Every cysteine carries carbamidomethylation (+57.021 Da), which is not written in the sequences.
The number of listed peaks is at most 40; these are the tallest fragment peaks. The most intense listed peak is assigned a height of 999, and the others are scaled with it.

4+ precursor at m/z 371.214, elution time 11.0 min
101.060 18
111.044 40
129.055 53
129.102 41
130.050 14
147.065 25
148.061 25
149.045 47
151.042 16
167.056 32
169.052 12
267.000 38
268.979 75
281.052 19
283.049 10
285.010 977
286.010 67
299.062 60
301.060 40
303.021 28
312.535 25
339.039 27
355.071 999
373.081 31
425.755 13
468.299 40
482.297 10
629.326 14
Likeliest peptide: IKKEPEKPIDRE (prob. 60%); or KALEKKGISHLEE (prob. 5%); or something else (prob. 35%)
Different peptides fit this precursor.
Measured neutral mass: 1480.827 Da
Peak labels, assuming the first: y1-H2O 130.050, y1 148.061, b4-NH3 482.297, y5 629.326

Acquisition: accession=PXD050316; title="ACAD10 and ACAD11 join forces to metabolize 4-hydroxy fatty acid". In terms of species, the sample is from Homo sapiens. Recorded for this sample: material: cell lysate affinity pull-down; extract: anti-HA pull-down. Protein cleavage by Glu-C. Data were collected with HCD fragmentation on Orbitrap Fusion Lumos.